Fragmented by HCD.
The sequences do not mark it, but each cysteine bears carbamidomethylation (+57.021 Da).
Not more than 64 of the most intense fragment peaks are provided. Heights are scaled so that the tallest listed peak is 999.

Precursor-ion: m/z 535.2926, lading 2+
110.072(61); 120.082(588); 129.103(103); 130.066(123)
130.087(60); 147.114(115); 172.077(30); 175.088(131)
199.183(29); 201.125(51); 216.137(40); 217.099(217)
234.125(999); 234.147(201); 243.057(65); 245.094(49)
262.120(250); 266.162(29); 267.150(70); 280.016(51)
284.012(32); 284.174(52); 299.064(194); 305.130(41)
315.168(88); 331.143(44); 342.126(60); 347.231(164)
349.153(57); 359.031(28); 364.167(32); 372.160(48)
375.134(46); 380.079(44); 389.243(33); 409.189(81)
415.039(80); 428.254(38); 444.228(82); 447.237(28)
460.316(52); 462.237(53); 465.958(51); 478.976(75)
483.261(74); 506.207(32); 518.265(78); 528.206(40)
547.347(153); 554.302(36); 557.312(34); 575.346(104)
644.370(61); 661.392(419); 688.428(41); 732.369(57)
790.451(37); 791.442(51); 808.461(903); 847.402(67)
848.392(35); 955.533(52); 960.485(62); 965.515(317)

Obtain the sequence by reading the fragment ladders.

Given a precursor m/z of 535.2926 and a charge of 2+, the neutral mass equals 1068.571 Da.

We read the y series from the C-terminus, starting from water plus a proton (19.018):
y1 147.114: +128.096 = K
y2 234.147: +87.033 = S
y3 347.231: +113.084 = L/I
y4 460.316: +113.085 = L/I
y5 547.347: +87.031 = S
y6 661.392: +114.045 = N
y7 808.461: +147.069 = F
y8 955.533: +147.072 = F
Beyond the last y ion, up to the whole peptide (MH+): 114.04 = N

b ions read from the N-terminal end; the starting point is a proton (1.007):
b2 262.120: +261.113 = a gap, perhaps F + N
b3 409.189: +147.069 = F

Peptide matched to the spectrum: NFFNSLLSK, computed mass 1068.560 Da. Caveat: nothing in these steps tells L from I.

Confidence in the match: near certain
Labelled peaks: 147.114 -> y1, 234.147 -> y2, 347.231 -> y3, 460.316 -> y4, 547.347 -> y5, 661.392 -> y6, 808.461 -> y7, 955.533 -> y8, 262.120 -> b2, 409.189 -> b3, 129.103 -> y1-H2O, 130.087 -> y1-NH3, 216.137 -> y2-H2O, 644.370 -> y6-NH3, 790.451 -> y7-H2O, 791.442 -> y7-NH3, 245.094 -> b2-NH3, 506.207 -> b4-NH3, 234.125 -> a2, 201.125 -> internal SL, 315.168 -> internal NSL, 331.143 -> internal FNS-H2O, 349.153 -> internal FNS, 428.254 -> internal NSLL, 462.237 -> internal FNSL, 120.082 -> immonium F